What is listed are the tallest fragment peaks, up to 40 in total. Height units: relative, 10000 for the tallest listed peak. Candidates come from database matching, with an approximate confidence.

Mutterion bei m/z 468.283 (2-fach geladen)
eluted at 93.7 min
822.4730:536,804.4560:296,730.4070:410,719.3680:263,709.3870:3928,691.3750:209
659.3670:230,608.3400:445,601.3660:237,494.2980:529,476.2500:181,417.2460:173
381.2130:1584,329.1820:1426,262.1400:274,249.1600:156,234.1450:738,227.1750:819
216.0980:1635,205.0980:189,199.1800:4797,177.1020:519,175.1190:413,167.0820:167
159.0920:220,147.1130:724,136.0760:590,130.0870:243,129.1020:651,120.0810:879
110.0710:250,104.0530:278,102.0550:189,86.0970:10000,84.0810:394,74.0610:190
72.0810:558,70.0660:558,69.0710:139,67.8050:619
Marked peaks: 147.1130 = y1; 234.1450 = y2; 381.2130 = y3; 494.2980 = y4; 608.3400 = y5; 709.3870 = y6; 822.4730 = y7; 227.1750 = b2; 129.1020 = y1-H2O; 130.0870 = y1-NH3; 691.3750 = y6-H2O; 804.4560 = y7-H2O; 199.1800 = a2; 216.0980 = int TN; 329.1820 = int ITN; 476.2500 = int TNIF; 74.0610 = imm T; 84.0810 = imm K-NH3; 86.0970 = imm L/I; 120.0810 = imm F
Call: LITNIFSK
ID confidence: 99%
Lower-ranked matches: nothing close
Theoretical neutral mass: 934.5488 Da
Matched intensity: 82%
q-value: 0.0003
Protein: Poly [ADP-ribose] polymerase (Parp3, A0A8I5ZLL0)
Protein positions: 185-192
Neutral mass: 934.551 Da

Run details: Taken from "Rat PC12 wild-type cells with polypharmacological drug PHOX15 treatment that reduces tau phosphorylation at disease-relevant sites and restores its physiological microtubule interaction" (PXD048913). The specimen is from Rattus norvegicus. The peptides result from digestion with trypsin. MS instrument: Q Exactive.